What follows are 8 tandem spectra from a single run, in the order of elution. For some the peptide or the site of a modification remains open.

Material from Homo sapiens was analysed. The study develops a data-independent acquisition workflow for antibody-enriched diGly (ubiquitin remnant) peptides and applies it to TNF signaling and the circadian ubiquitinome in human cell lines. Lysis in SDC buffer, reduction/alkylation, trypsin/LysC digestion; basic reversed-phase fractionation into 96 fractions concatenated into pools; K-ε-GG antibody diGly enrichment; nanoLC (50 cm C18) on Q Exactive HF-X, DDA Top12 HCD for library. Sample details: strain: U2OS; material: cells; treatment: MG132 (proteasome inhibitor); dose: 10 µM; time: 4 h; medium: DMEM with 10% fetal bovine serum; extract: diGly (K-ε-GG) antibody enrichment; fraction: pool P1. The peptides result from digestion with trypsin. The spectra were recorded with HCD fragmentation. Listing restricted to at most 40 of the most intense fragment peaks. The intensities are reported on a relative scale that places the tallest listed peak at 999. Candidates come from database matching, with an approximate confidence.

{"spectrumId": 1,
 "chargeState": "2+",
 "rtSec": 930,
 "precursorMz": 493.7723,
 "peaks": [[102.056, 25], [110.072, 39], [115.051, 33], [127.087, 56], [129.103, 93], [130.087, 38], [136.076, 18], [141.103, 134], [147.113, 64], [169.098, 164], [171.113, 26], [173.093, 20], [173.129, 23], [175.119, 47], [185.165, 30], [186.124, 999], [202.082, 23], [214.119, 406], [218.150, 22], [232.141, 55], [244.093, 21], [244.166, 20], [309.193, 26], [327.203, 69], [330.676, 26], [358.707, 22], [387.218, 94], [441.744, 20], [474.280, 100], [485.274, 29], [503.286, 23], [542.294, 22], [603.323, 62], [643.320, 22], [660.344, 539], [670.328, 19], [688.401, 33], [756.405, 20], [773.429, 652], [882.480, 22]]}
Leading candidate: NVLGEK(gg)GR 99%
Bond coverage: 6 of 7 | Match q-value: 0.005 | From protein: Small ribosomal subunit protein uS3 (RPS3, P23396) | Taxon: Homo sapiens | Termini: one end was not made by the enzyme
Peaks accounted for: 186.124 (a2) | 773.429 (y6) | 660.344 (y5) | 214.119 (b2) | 474.280 (y3) | 387.218 (y6++) | 327.203 (b3) | 603.323 (y4) | 232.141 (y2) | 175.119 (y1) | 171.113 (internal LG) | 330.676 (y5++) | 309.193 (b3-H2O) | 102.056 (immonium E) | 542.294 (internal LGEK(gg)) | 643.320 (y5-NH3) | 756.405 (y6-NH3)

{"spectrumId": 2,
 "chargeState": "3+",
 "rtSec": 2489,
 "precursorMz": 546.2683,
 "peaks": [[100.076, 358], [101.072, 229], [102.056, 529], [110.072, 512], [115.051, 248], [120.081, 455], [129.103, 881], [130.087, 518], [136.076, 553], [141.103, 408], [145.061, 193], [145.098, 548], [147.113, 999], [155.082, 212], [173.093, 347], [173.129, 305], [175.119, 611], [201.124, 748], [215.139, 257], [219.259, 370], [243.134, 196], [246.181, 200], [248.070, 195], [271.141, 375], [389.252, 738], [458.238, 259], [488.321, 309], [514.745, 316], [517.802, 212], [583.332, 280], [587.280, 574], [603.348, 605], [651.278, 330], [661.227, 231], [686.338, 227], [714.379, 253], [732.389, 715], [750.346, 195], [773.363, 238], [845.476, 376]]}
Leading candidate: VK(gg)EGMNIVEAM(ox)ER isolated at M+1 70%
Peaks accounted for: 175.119 (y1) | 587.280 (y5-CH4SO) | 102.056 (immonium E) | 651.278 (y5) | 458.238 (y4-CH4SO) | 773.363 (b6) | 750.346 (y6)

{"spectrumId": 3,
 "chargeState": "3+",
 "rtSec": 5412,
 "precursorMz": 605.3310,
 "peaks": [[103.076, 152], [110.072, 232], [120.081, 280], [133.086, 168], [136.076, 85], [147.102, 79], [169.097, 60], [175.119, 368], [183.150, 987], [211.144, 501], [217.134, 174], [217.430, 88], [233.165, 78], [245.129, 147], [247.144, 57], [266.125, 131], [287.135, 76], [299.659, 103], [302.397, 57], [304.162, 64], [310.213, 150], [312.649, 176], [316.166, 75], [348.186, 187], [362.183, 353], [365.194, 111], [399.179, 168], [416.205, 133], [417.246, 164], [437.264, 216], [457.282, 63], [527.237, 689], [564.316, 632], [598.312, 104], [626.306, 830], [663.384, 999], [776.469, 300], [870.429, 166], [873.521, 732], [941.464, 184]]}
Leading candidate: (cam)-GFHQVPFAPIVFIER 55% / GFH(cam)QVPFAPIVFIER 15%
Same sequence; the site is what is uncertain.
Peaks accounted for, taking the likeliest candidate: 663.384 (y5) | 183.150 (internal PI-CO) | 626.306 (b5) | 873.521 (y7) | 527.237 (b4) | 564.316 (y4) | 211.144 (internal PI) | 175.119 (y1) | 362.183 (b6++) | 776.469 (y6) | 120.081 (immonium F) | 110.072 (immonium H) | 437.264 (y7++) | 941.464 (b8) | 217.134 (internal PF-CO) | 399.179 (b3) | 870.429 (b7) | 417.246 (y3) | 310.213 (internal PIV) | 245.129 (internal PF) | 266.125 (internal HQ) | 365.194 (internal HQV) | 598.312 (a5) | 287.135 (y2-NH3) | 316.166 (internal PFA) | 304.162 (y2) | 457.282 (internal PIVF) | 169.097 (internal AP) | 247.144 (internal VF)

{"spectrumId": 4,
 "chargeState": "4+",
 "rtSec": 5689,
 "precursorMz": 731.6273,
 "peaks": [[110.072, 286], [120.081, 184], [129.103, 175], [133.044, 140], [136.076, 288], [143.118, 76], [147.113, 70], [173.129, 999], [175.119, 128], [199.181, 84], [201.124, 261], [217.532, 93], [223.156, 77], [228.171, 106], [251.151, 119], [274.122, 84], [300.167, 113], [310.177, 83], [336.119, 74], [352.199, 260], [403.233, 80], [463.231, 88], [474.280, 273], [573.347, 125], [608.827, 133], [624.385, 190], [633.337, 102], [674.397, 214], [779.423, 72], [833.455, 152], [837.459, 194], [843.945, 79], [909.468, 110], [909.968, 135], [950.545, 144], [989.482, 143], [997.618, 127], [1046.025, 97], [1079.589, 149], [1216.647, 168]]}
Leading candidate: SLGK(gg)YGIIC(cam)MEDLIHEIYTVGK(gg)R 85%
Bond coverage: 14 of 22 | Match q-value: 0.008 | From protein: Large ribosomal subunit protein uL30 (RPL7, P18124) | Taxon: Homo sapiens
Peaks accounted for: 173.129 (a2) | 136.076 (immonium Y) | 110.072 (immonium H) | 474.280 (y3) | 201.124 (b2) | 674.397 (y5) | 837.459 (y6) | 1216.647 (y9) | 833.455 (b7) | 1079.589 (y8) | 950.545 (y7) | 989.482 (y15++) | 133.044 (immonium C(cam)) | 909.968 (y14++ iso1) | 608.827 (y9++) | 175.119 (y1) | 573.347 (y4) | 251.151 (internal IH) | 300.167 (internal GK(gg)) | 909.468 (y14++) | 1046.025 (y16++) | 463.231 (internal GK(gg)Y) | 274.122 (internal IC(cam)) | 843.945 (y13++) | 223.156 (internal IH-CO) | 779.423 (y12++)

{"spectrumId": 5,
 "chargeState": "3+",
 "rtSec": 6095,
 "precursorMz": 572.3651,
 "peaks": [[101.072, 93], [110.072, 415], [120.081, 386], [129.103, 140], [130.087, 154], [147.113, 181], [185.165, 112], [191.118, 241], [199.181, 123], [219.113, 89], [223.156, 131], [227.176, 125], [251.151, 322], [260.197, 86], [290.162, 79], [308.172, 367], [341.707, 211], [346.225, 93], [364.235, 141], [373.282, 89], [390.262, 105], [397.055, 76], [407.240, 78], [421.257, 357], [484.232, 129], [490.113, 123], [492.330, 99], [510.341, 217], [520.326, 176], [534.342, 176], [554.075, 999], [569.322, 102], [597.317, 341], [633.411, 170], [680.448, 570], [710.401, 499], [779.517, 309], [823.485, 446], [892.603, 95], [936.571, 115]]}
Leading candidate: AFQHLLLLVGIHLLK 99%
Bond coverage: 11 of 14 | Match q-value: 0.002 | From protein: Myb-binding protein 1A (MYBBP1A, Q9BQG0) | Taxon: Homo sapiens | Termini: one end was not made by the enzyme
Peaks accounted for: 680.448 (y6) | 710.401 (b6) | 823.485 (b7) | 110.072 (immonium H) | 120.081 (immonium F) | 308.172 (internal GIH) | 421.257 (internal GIHL) | 597.317 (b5) | 251.151 (internal HL) | 779.517 (y7) | 191.118 (a2) | 510.341 (y4) | 147.113 (y1) | 130.087 (y1-NH3) | 364.235 (internal HLL) | 129.103 (y1-H2O) | 223.156 (internal HL-CO) | 484.232 (b4) | 227.176 (internal LL) | 199.181 (internal LL-CO) | 936.571 (b8) | 390.262 (y7++) | 569.322 (a5) | 492.330 (y4-H2O) | 892.603 (y8) | 101.072 (immonium Q) | 373.282 (y3) | 219.113 (b2) | 260.197 (y2) | 407.240 (internal VGIH)

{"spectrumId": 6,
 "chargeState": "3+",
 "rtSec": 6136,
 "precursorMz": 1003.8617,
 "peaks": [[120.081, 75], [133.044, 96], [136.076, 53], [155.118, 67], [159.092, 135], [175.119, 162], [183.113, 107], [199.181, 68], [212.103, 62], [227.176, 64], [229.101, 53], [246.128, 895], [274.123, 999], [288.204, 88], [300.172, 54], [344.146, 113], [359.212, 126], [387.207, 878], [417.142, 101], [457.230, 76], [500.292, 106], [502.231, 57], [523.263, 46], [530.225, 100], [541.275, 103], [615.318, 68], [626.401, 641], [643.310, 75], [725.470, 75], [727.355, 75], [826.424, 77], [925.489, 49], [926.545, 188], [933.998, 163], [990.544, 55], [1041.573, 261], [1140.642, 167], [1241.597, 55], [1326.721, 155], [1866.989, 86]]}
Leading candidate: C(cam)LILWDDILPNSK(gg)WVDSNVPQIIR isolated at M+1 99%
Bond coverage: 13 of 23 | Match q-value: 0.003 | From protein: Anaphase-promoting complex subunit 1 (ANAPC1, Q9H1A4) | Taxon: Homo sapiens
Peaks accounted for: 274.123 (b2) | 246.128 (a2) | 387.207 (b3) | 626.401 (y5) | 1041.573 (y9) | 926.545 (y8) | 1140.642 (y10) | 933.998 (y15++) | 175.119 (y1) | 1326.721 (y11) | 159.092 (immonium W) | 359.212 (a3) | 344.146 (internal DDI) | 500.292 (b4) | 541.275 (internal PNSK(gg)) | 417.142 (internal WDD) | 530.225 (internal LWDD) | 133.044 (a1) | 288.204 (y2) | 1866.989 (y15) | 826.424 (internal PNSK(gg)WV) | 457.230 (internal DDIL) | 725.470 (y6) | 727.355 (internal PNSK(gg)W) | 199.181 (internal LI-CO) | 227.176 (internal LI) | 212.103 (internal PN) | 990.544 (y16++) | 300.172 (internal LW) | 925.489 (y15-NH3++)

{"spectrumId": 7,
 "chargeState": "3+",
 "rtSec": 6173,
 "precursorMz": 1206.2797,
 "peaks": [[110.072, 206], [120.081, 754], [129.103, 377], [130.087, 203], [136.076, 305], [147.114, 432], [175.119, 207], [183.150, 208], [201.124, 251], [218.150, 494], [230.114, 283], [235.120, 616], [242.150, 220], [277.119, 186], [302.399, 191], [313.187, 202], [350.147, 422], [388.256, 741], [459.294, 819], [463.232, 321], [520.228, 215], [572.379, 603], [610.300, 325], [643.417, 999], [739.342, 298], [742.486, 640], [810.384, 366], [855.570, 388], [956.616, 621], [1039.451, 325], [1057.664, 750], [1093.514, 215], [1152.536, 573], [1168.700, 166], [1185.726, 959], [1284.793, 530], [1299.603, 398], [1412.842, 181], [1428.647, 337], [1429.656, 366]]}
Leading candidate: MKPHDIFEANDLFENGNMTQVQTTLVALAGLAK 90%
Bond coverage: 13 of 32 | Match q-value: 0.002 | From protein: Calponin-3 (CNN3, Q15417) | Taxon: Homo sapiens | Termini: one end was not made by the enzyme
Peaks accounted for: 643.417 (y7) | 1185.726 (y12) | 459.294 (y5) | 120.081 (immonium F) | 1057.664 (y11) | 388.256 (y4) | 742.486 (y8) | 956.616 (y10) | 235.120 (internal PH) | 572.379 (y6) | 1284.793 (y13) | 218.150 (y2) | 147.114 (y1) | 350.147 (internal PHD) | 855.570 (y9) | 129.103 (y1-H2O) | 1429.656 (b25-NH3++) | 610.300 (internal PHDIF) | 463.232 (internal PHDI) | 739.342 (internal PHDIFE) | 230.114 (internal TQ) | 201.124 (y2-NH3) | 242.150 (internal LAG) | 110.072 (immonium H) | 130.087 (y1-NH3) | 313.187 (internal ALAG) | 277.119 (internal FE) | 1412.842 (y14) | 1168.700 (y12-NH3)

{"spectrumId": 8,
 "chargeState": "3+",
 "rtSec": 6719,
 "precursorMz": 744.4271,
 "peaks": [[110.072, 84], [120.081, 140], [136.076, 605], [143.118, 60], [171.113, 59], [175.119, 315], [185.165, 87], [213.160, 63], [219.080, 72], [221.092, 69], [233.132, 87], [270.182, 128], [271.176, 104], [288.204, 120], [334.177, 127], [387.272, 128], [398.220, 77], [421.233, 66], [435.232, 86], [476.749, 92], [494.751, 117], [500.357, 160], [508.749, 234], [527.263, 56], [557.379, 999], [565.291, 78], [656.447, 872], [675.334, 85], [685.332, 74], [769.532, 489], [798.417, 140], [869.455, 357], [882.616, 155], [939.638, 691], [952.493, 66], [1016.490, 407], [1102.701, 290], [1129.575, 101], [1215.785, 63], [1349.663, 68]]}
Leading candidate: FLHETGLAM(ox)IYGLLVGLVLR 75% / FLHETGLAM(ox)IYGLIVGVILR 25%
Different peptides fit this precursor.
Peaks accounted for, taking the likeliest candidate: 557.379 (y5) | 656.447 (y6) | 939.638 (y9) | 136.076 (immonium Y) | 769.532 (y7) | 1016.490 (b9) | 869.455 (b8) | 175.119 (y1) | 1102.701 (y10) | 508.749 (b9++) | 500.357 (y4) | 882.616 (y8) | 120.081 (immonium F) | 798.417 (b7) | 270.182 (internal LVG) | 387.272 (y3) | 334.177 (internal IYG) | 288.204 (y2) | 271.176 (y2-NH3) | 1129.575 (b10) | 185.165 (internal LV-CO) | 435.232 (b8++) | 675.334 (b12++) | 110.072 (immonium H) | 565.291 (b10++) | 398.220 (b3) | 685.332 (b6) | 219.080 (internal AM(ox)) | 221.092 (internal YG) | 1349.663 (b12) | 952.493 (b9-CH4SO) | 1215.785 (y11) | 213.160 (internal LV) | 143.118 (internal GL-CO) | 171.113 (internal GL) | 527.263 (b4)